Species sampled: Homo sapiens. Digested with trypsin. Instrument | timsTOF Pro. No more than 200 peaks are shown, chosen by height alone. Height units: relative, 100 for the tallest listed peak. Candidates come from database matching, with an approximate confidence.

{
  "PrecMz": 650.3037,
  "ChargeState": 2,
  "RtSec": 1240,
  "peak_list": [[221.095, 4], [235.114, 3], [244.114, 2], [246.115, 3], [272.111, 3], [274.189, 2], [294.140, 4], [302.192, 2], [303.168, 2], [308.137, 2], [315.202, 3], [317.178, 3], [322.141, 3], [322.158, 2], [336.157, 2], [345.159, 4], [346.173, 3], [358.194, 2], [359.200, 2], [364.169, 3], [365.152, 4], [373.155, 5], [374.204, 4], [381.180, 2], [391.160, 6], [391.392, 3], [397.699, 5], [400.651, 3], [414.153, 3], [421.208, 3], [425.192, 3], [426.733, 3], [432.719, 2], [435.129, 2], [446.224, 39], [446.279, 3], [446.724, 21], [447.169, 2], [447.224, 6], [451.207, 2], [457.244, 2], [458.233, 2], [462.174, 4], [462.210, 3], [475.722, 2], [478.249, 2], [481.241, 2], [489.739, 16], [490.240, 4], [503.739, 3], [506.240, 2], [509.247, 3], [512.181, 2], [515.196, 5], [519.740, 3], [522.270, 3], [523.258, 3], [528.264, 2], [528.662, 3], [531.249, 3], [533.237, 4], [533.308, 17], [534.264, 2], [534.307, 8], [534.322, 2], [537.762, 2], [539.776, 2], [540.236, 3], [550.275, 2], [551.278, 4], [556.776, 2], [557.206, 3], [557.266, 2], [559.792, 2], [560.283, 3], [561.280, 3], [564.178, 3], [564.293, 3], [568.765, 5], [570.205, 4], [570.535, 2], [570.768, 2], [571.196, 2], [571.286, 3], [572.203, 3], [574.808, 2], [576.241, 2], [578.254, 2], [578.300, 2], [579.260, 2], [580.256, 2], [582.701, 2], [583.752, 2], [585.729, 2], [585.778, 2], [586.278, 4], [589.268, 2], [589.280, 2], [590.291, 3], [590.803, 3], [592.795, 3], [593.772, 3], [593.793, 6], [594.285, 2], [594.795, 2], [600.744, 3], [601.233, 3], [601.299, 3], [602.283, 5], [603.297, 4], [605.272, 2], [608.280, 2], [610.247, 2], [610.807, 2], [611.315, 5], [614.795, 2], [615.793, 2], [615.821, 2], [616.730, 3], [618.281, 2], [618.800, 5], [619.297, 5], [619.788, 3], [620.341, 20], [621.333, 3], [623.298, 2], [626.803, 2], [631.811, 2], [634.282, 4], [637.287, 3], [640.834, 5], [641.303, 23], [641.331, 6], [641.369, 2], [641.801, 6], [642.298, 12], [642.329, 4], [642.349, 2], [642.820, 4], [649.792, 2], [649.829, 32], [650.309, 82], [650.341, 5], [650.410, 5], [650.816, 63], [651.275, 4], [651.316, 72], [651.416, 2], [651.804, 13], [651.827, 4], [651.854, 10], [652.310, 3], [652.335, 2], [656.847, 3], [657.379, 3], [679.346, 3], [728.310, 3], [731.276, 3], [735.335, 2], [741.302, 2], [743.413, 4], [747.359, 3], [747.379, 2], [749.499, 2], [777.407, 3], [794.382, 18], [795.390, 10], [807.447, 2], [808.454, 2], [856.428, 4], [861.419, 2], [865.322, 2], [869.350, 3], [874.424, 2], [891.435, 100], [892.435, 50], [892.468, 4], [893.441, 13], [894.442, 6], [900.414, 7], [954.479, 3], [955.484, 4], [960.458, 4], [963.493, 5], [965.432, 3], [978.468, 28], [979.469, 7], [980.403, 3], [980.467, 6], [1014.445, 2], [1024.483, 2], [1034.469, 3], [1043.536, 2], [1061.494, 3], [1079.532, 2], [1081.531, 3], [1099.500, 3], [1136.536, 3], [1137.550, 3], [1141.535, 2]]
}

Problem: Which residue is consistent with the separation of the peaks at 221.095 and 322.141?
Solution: Delta = 101.046; match: threonine (T) (residue mass 101.048).

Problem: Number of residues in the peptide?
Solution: The peptide has 12 residues.

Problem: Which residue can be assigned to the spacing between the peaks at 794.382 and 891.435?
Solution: The spacing comes out at 97.053. That corresponds to proline (P), residue mass 97.053.

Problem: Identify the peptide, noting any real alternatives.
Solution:
#1 YGTSPC(pam)SSAVTR (confidence 0.99)

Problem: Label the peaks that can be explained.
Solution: [(446.28, "y4"), (533.31, "y5"), (620.34, "y6"), (794.38, "y7"), (397.70, "y7^2"), (891.44, "y8"), (446.22, "y8^2"), (978.47, "y9"), (489.74, "y9^2"), (1079.53, "y10"), (1136.54, "y11"), (568.77, "y11^2"), (221.10, "b2"), (322.14, "b3"), (874.42, "y8-17"), (960.46, "y9-18"), (1061.49, "y10-18"), (531.25, "y10-18^2"), (391.16, "b4-18"), (294.14, "a3"), (641.30, "prec-18^2"), (650.31, "prec^2"), (446.72, "y8^2 isotope"), (447.22, "y8^2 2nd isotope"), (490.24, "y9^2 isotope"), (534.31, "y5 isotope"), (641.80, "prec-18^2 isotope"), (650.82, "prec^2 isotope"), (651.32, "prec^2 2nd isotope"), (795.39, "y7 isotope"), (892.44, "y8 isotope"), (893.44, "y8 2nd isotope"), (894.44, "y8 3rd isotope"), (979.47, "y9 isotope"), (980.47, "y9 2nd isotope")]

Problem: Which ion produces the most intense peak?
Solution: The ion observed at m/z 891.435 is y8. It represents the last 8 residues (PCSSAVTR), charge 1+.

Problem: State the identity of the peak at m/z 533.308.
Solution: At m/z 533.308: y5, corresponding to the last 5 residues (SAVTR), charge 1+.